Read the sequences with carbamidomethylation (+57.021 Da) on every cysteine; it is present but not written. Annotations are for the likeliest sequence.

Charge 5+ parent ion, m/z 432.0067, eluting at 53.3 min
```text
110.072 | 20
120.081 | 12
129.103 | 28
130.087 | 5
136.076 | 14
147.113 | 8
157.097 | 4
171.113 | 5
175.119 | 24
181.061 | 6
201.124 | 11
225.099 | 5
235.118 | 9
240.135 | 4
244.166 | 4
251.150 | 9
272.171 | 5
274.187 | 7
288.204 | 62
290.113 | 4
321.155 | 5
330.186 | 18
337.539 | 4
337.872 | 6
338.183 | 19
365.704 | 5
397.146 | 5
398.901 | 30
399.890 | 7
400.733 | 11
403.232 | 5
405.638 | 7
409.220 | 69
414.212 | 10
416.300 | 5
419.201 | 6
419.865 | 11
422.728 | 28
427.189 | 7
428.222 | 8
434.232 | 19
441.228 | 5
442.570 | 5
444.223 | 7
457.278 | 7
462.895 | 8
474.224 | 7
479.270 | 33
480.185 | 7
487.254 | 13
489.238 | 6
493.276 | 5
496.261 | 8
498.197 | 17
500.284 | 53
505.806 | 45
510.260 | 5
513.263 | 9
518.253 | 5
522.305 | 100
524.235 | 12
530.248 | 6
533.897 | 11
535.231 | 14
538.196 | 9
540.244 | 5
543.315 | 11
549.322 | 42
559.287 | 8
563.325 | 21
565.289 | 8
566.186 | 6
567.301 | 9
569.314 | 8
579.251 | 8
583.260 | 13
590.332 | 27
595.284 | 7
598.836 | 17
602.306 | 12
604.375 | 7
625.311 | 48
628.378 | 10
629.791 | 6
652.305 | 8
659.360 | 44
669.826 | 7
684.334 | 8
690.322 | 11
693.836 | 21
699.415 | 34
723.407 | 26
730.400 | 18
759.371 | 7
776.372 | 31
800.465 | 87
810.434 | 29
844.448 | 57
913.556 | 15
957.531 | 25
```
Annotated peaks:
y1: 175.119
y2: 338.183
y3: 409.220
y4: 522.305
y5: 659.360
y5 2+: 330.186
y6: 730.400
y6 2+: 365.704
y7: 844.448
y7 2+: 422.728
y8: 957.531
y8 2+: 479.270
y9 2+: 543.315
y2-NH3: 321.155
y7-NH3 2+: 414.212
y10-H2O 2+: 598.836
b5-NH3: 566.186
Imm-H: 110.072
Imm-Y: 136.076
First choice: QDDSHTEEEKLNAHLAYR, probability 99%
Chemical formula: C90H138N28O34 | Calculated monoisotopic mass: 2154.9930 Da | Precursor error: +1.9 ppm | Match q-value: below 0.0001 | Order not shown by the fragments: Q1-E9
Likely interfering peptide: TPSPITAKPDIR, charge 3, m/z 432.58; its peaks: y2 288.204, y3 403.232, y4 500.284, y5 628.378, y6 699.415, y7 800.465

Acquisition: The study covers Homo sapiens and Toxoplasma gondii RH. Conditions of this sample: strain: RH AP2XII-1 mAID / AP2XI-2 mAID; material: infected human foreskin fibroblast cells; genotype: AP2XII-1 and AP2XI-2 conditional double knockdown (auxin-inducible degron); treatment: indole-3-acetic acid (AP2 depletion); time: 48 h; medium: DMEM with 10% fetal bovine serum. The digest was prepared with trypsin. Tandem mass spectra were obtained on Q Exactive HF.